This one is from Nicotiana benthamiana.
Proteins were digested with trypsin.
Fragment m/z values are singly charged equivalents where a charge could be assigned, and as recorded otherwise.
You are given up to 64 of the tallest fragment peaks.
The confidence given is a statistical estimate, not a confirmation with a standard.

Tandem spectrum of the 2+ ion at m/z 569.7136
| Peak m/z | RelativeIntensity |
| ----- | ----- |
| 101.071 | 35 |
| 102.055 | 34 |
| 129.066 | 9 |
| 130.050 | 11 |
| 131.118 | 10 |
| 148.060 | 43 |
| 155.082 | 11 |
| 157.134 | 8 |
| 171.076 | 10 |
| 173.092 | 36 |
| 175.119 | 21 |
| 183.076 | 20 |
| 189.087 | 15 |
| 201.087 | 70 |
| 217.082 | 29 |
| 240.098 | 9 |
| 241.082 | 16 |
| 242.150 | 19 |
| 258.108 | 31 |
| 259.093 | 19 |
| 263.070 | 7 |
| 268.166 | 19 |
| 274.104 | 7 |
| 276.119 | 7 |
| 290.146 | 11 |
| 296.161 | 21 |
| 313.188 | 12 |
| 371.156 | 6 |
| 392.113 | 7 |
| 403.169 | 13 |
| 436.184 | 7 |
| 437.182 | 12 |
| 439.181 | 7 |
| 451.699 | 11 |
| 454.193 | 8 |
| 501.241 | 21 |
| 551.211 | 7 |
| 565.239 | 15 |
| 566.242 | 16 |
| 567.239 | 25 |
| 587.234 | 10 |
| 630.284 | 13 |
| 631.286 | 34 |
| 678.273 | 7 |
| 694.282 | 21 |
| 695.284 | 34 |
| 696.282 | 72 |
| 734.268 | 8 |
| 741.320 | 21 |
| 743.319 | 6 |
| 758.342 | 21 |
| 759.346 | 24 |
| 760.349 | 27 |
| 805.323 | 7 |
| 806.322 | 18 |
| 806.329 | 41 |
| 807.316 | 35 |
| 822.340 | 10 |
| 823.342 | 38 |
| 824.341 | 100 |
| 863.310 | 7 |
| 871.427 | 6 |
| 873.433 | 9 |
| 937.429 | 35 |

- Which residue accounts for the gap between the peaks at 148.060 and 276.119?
  Gap of 128.059 observed, consistent with residue mass 128.059 for glutamine (Q).

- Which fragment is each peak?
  {"immonium Q": 101.071, "immonium E": 102.055, "y(1)-H2O+": 130.050, "y(1)+": 148.060, "a(2)+": 189.087, "b(2)+": 217.082, "y(2)-H2O+": 258.108, "y(2)-NH3+": 259.093, "b(3)+": 274.104, "y(2)+": 276.119, "b(4)+": 371.156, "b(5)-H2O+": 454.193, "b(6)+": 587.234, "b(7)+": 734.268, "b(8)+": 863.310}

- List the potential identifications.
  TDGPTDM[+15.9949]EQE
Confidence: almost certain

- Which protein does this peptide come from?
  U2 small nuclear ribonucleoprotein A' (LOC107774413, A0A1S3YBD8, Nicotiana tabacum), residues 279 to 288.